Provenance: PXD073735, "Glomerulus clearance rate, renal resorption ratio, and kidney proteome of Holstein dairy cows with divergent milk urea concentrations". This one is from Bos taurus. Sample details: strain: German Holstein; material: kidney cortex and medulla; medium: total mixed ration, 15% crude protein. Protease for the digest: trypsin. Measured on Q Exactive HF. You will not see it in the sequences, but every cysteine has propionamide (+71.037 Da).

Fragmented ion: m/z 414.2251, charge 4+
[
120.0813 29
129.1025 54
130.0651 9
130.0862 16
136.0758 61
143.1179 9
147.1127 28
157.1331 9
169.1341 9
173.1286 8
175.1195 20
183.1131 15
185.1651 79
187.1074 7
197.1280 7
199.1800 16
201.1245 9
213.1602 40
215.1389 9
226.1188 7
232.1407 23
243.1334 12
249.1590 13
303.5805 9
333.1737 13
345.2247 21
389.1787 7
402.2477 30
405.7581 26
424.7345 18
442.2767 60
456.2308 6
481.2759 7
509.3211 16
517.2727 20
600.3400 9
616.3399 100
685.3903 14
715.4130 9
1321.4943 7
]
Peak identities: 175.1195 = y1 +R; 232.1407 = y2 +G; 345.2247 = y3 +L; 442.2767 = y4 +P; 424.7345 = y7^2 +YDK; 481.2759 = y8^2 +L; 136.0758 = imm Y
Possible identities:
- TGKGWYLYDKPLGR, very high
PTMs: none
Elemental formula: C78H116N20O20
Calculated monoisotopic mass: 1652.8675 Da
Mass error: +2.3 ppm
Observed mass: 1652.871 Da